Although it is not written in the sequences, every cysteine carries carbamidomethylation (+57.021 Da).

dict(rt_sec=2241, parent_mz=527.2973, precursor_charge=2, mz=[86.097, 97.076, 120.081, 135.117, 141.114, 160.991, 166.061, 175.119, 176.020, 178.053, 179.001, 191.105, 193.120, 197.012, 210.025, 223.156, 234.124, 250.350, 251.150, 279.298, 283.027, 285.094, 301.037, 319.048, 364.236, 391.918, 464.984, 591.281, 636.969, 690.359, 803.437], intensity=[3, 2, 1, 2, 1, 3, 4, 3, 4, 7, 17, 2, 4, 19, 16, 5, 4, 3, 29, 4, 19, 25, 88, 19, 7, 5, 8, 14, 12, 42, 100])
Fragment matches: y1 +R at 175.119, y5 at 591.281, y6 +V at 690.359, y7 +L at 803.437, b2 +LH at 251.150, b3 +L at 364.236, a2 at 223.156, imm(L/I) at 86.097
Top candidate: LHLVVMADR, likely, 70%; else something else, long shot, 30%

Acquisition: The proteins had been digested by trypsin. Instrument used: Q Exactive.